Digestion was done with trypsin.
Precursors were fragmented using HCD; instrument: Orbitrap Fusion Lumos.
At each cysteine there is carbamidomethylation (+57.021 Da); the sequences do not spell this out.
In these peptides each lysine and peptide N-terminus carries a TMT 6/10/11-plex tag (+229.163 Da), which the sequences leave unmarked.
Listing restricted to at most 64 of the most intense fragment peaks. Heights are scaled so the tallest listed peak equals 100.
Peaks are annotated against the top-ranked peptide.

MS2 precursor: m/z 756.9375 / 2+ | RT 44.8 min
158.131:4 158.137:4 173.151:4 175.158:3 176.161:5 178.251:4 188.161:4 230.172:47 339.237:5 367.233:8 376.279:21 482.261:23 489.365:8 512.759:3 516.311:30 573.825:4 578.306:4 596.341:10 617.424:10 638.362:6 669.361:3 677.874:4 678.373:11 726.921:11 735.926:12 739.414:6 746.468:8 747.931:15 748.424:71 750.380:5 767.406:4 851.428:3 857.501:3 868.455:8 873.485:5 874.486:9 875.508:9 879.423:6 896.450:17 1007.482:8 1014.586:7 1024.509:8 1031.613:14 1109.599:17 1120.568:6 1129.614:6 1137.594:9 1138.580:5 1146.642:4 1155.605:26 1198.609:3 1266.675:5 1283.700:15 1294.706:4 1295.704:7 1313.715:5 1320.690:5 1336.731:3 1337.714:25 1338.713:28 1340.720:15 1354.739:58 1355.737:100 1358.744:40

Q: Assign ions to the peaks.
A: 230.172 tag ion | 339.237 a1 | 367.233 b1 | 376.279 y1 | 482.261 b2 | 489.365 y2 | 512.759 b6++ | 516.311 y6++ | 573.825 y7++ | 617.424 y3 | 638.362 b3 | 739.414 a4 | 746.468 y4 | 747.931 parent-H2O++ | 748.424 parent-NH3++ | 750.380 b4-NH3 | 767.406 b4 | 857.501 y5-H2O | 868.455 a5 | 875.508 y5 | 879.423 b5-NH3 | 896.450 b5 | 1007.482 b6-NH3 | 1014.586 y6-NH3 | 1024.509 b6 | 1031.613 y6 | 1109.599 a7 | 1120.568 b7-NH3 | 1129.614 y7-NH3 | 1137.594 b7 | 1146.642 y7

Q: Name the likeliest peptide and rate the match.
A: HDREEQLK
ID confidence: 99%